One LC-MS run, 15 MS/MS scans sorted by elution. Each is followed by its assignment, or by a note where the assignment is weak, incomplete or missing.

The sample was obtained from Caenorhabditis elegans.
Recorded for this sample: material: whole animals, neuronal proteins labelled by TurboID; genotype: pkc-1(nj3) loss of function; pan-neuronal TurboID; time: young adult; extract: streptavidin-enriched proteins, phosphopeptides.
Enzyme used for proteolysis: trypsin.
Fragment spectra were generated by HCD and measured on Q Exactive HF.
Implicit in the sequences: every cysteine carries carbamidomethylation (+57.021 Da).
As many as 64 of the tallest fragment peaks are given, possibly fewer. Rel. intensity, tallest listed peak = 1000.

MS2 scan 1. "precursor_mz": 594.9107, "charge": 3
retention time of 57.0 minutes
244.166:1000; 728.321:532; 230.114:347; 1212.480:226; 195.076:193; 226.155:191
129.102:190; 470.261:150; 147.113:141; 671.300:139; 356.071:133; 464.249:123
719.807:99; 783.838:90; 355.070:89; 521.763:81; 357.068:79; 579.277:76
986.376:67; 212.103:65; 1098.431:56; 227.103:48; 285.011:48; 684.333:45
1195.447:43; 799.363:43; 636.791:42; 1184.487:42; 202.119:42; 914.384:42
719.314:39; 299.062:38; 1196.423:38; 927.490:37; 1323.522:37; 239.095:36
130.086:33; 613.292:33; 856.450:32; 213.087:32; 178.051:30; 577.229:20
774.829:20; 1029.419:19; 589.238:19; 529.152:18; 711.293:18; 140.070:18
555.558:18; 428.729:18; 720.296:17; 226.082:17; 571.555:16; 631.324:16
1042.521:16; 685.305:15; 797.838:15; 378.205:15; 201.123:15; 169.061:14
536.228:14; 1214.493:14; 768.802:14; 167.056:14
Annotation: {"y1-H2O": 129.102, "y1-NH3": 130.086, "y1": 147.113, "a2": 202.119, "b2-H2O": 212.103, "b2-NH3": 213.087, "y2-H2O": 226.155, "int(EP)": 227.103, "b2": 230.114, "y2": 244.166, "y6^2": 378.205, "y7^2": 428.729, "y8^2": 464.249, "y4": 470.261, "y9^2": 521.763, "y10^2": 579.277, "precursor-NH3^3": 589.238, "y11^2": 636.791, "y12-H3PO4^2": 671.300, "y12^2": 720.296, "y13-H3PO4^2": 728.321, "y13-NH3^2": 768.802, "y7": 856.450, "y8": 927.490, "y9": 1042.521}
Sequences that fit:
#1 TQNS(ph)DDDATREPEPK | very high

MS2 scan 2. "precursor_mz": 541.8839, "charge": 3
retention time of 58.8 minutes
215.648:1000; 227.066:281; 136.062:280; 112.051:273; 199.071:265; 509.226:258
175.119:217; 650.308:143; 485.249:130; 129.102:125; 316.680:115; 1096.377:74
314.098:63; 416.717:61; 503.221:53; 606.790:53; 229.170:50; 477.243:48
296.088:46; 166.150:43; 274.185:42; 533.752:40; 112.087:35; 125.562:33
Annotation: {"immonium R-NH3": 112.087, "y1": 175.119, "y3^2": 215.648, "b2-H3PO4": 227.066, "b3-H3PO4": 314.098, "y5^2": 316.680, "y7^2": 416.717, "y8^2": 485.249, "precursor-H3PO4^3": 509.226, "y9-NH3^2": 533.752, "y10^2": 606.790, "y11^2": 650.308, "b10-H3PO4": 1096.377}
Sequences that fit:
#1 (ac)-S(ph)DSENHAESDVRR | very high

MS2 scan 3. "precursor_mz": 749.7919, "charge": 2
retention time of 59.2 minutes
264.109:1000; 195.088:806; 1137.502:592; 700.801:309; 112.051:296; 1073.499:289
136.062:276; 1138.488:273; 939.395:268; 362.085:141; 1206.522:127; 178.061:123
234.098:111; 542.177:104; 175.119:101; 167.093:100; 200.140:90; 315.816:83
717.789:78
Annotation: {"a2": 167.093, "y1": 175.119, "b2": 195.088, "b3-H3PO4": 264.109, "b3": 362.085, "b5-H2O": 542.177, "precursor-H3PO4^2": 700.801, "precursor-CH4SO^2": 717.789, "y8": 939.395, "y10-CH4SO": 1073.499, "y10": 1137.502, "y11-H3PO4": 1206.522}
Sequences that fit:
#1 GHS(ph)PTPGQYM(ox)GDR | high

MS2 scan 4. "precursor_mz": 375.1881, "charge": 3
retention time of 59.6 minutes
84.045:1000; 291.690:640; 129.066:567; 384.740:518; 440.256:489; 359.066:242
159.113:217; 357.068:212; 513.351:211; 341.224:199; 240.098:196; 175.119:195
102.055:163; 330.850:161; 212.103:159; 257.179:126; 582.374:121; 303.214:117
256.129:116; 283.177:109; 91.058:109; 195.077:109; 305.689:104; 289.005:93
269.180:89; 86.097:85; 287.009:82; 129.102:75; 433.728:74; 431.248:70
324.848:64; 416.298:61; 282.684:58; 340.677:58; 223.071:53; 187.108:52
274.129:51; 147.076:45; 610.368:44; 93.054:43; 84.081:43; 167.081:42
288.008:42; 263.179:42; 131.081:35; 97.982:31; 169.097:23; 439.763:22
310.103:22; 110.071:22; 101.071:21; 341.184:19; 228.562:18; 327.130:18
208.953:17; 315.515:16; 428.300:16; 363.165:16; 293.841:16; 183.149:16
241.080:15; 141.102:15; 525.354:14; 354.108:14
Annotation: {"immonium E-H2O": 84.045, "immonium K-NH3": 84.081, "immonium L/I": 86.097, "immonium Q": 101.071, "a1": 102.055, "y1": 175.119, "b2-H2O": 240.098, "b2-NH3": 241.080, "y4^2": 257.179, "y5-H3PO4^2": 291.690, "y2": 303.214, "b3-H2O": 327.130, "y5^2": 340.677, "y6-H3PO4^2": 341.224, "int(SVS(ph))": 354.108, "y7-H3PO4^2": 384.740, "y3": 416.298, "y7^2": 433.728, "y4": 513.351, "y5-H3PO4": 582.374}
Sequences that fit:
#1 EQSVS(ph)PIKR | very high

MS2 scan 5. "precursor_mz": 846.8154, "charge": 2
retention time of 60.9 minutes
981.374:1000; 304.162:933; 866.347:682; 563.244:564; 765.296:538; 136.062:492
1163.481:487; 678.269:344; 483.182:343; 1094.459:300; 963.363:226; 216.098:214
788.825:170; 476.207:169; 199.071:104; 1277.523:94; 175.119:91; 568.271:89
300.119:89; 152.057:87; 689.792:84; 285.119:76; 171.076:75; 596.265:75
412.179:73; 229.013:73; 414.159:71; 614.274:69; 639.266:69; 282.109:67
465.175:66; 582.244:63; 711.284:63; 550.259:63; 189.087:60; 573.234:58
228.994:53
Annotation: {"y1": 175.119, "a2": 189.087, "b2-H2O": 199.071, "int(TN)": 216.098, "b3-H2O": 300.119, "y2": 304.162, "b4-H2O": 414.159, "y4": 476.207, "y5": 563.244, "y11-H3PO4^2": 582.244, "b6-H3PO4": 614.274, "y12-H3PO4^2": 639.266, "y6": 678.269, "y13-H3PO4^2": 689.792, "y7": 765.296, "y8": 866.347, "y9-H2O": 963.363, "y9": 981.374, "y10": 1094.459, "y11-H3PO4": 1163.481, "y12-H3PO4": 1277.523}
Sequences that fit:
#1 ESTNS(ph)LDTSDSGDER | very high

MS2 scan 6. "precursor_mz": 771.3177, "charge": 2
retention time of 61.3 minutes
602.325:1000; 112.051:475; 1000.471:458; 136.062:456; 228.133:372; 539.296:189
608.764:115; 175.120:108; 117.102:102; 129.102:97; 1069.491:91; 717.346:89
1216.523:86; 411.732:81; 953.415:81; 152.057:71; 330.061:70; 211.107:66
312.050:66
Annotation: {"y1": 175.120, "b2-NH3": 211.107, "b2": 228.133, "y6": 602.325, "y12-H3PO4^2": 608.764, "y7": 717.346, "y10": 1000.471, "y11-H3PO4": 1069.491, "y12-H3PO4": 1216.523}
Sequences that fit:
#1 VQM(ox)S(ph)PDADPSSGVR | high

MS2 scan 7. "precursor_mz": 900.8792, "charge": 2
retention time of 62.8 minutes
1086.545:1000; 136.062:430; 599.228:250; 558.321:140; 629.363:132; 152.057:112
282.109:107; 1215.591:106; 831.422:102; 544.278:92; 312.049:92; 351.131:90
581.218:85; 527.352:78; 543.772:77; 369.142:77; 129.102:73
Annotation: {"y1-H2O": 129.102, "y12^2": 543.772, "y12^2 M+1": 544.278, "y6": 558.321, "y7": 629.363, "y9": 831.422, "y12": 1086.545, "y13": 1215.591}
Sequences that fit:
#1 TSS(ph)TEEPSASDAPAATAK | very low
#2 TS(ph)STEEPSASDAPAATAK | very low
#3 TSST(ph)EEPSASDAPAATAK | very low
#4 T(ph)SSTEEPSASDAPAATAK | very low
Too few site-determining ions to place the modification firmly.

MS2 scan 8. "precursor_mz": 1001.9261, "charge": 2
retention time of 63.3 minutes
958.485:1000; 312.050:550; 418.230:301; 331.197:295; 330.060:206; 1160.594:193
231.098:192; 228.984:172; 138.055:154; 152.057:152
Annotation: {"b2": 231.098, "y3": 331.197, "y4": 418.230, "y9": 958.485}
Sequences that fit:
#1 TESEAS(ph)GTTTPQSEVSPSK | very low
#2 TES(ph)EASGTTTPQSEVSPSK | very low
#3 TESEASGTTT(ph)PQSEVSPSK | very low
#4 TESEASGT(ph)TTPQSEVSPSK | very low
Too few site-determining ions to place the modification firmly.

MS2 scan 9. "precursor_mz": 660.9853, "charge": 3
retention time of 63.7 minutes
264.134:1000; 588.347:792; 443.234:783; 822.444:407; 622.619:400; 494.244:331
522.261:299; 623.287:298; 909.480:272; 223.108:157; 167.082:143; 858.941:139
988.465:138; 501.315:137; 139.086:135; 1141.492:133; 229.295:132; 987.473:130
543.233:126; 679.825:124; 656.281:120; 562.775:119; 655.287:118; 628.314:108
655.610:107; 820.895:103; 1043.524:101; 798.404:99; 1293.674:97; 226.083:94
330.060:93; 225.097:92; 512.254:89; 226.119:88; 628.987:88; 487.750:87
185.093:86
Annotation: {"b2-H3PO4": 167.082, "int(PS)": 185.093, "b3-H3PO4": 264.134, "b10-H3PO4^2": 487.750, "y4": 501.315, "y5": 588.347, "y7": 822.444, "y8": 909.480, "b11-H2O": 1141.492}
Sequences that fit:
#1 S(ph)PPPKTPSEASYASTRPK | moderate
#2 SPPPKT(ph)PSEASYASTRPK | very low
Too few site-determining ions to place the modification firmly.

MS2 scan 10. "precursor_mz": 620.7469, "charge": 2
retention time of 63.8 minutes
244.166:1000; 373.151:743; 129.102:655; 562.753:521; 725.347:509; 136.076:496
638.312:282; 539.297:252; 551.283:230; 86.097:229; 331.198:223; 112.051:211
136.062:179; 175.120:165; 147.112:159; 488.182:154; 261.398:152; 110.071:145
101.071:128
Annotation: {"a1": 101.071, "y1-H2O": 129.102, "immonium Y": 136.076, "y1": 147.112, "y2": 244.166, "y3": 331.198, "y5": 551.283, "y6": 638.312, "y7": 725.347}
Sequences that fit:
#1 QGS(ph)YSSGYSPK | moderate
#2 QGSY(ph)SSGYSPK | very low
Too few site-determining ions to place the modification firmly.

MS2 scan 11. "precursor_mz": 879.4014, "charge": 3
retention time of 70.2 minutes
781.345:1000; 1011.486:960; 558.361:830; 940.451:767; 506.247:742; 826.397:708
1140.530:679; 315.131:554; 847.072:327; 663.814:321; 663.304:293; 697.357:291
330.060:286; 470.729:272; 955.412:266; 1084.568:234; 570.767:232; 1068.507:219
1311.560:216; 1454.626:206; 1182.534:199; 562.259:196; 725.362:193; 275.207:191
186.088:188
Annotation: {"int(NA)": 186.088, "y2": 275.207, "int(ENA)": 315.131, "b8^2": 470.729, "b9^2": 506.247, "y5": 558.361, "b10-NH3^2": 562.259, "b10^2": 570.767, "b12^2": 663.304, "b6": 697.357, "y6": 725.362, "b7": 826.397, "b8": 940.451, "y8": 955.412, "b9": 1011.486, "y9": 1068.507, "y10-H3PO4": 1084.568, "b10": 1140.530, "y10": 1182.534, "y11": 1311.560, "b13": 1454.626}
Sequences that fit:
#1 RPLESNENAENAENLDDS(ph)PVSKK | very high

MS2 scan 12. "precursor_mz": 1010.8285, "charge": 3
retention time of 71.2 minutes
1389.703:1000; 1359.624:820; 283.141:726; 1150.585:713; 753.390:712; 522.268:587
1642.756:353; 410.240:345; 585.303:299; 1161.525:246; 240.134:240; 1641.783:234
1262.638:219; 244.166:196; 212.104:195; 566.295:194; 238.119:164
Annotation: {"int(PN)": 212.104, "int(AAP)": 240.134, "y2": 244.166, "int(APN)": 283.141, "y4-H3PO4": 410.240, "int(PAAPNA)": 522.268, "b6": 585.303, "b8": 753.390, "b13": 1150.585, "y10": 1161.525, "y12": 1359.624, "b16": 1389.703, "y15": 1641.783}
Sequences that fit:
#1 KAQDAAPAPASAAPAAPNAPTPTAQQQPS(ph)PK | high

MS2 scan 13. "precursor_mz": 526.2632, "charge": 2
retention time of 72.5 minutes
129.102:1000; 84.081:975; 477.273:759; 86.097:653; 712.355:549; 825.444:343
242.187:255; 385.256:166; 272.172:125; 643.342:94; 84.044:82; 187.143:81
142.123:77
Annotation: {"immonium E-H2O": 84.044, "immonium K-NH3": 84.081, "immonium L/I": 86.097, "b2": 242.187, "y2": 272.172, "y3": 385.256, "precursor-H3PO4^2": 477.273, "y5": 643.342, "y6-H3PO4": 712.355, "y7-H3PO4": 825.444}
Sequences that fit:
#1 KIS(ph)EELPR | very high

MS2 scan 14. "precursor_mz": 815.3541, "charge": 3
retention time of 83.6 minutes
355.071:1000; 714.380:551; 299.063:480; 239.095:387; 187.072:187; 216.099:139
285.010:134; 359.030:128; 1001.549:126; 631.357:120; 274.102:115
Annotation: {"b3": 216.099, "int(GES)": 274.102, "y5": 631.357, "y12^2": 714.380, "y8": 1001.549}
Sequences that fit:
#1 SAGESS(ph)SDSEPDTIEQLKAEQR | very low
#2 SAGESSS(ph)DSEPDTIEQLKAEQR | very low
#3 SAGESSSDS(ph)EPDTIEQLKAEQR | very low
#4 SAGES(ph)SSDSEPDTIEQLKAEQR | very low
Too few site-determining ions to place the modification firmly.

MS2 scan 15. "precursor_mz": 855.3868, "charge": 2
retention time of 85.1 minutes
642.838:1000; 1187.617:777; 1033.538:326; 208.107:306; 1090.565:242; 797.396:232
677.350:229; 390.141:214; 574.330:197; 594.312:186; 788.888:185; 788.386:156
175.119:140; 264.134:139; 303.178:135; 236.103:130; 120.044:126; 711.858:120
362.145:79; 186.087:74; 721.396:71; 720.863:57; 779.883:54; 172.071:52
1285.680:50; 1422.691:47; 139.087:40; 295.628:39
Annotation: {"b2": 172.071, "y1": 175.119, "y2": 303.178, "y5": 574.330, "y11^2": 594.312, "y12^2": 642.838, "y13-H3PO4^2": 677.350, "y14-H3PO4^2": 720.863, "y6": 721.396, "y9": 1033.538, "y10": 1090.565, "y11": 1187.617}
Sequences that fit:
#1 GNSS(ph)PPGPSQFGTIQR | high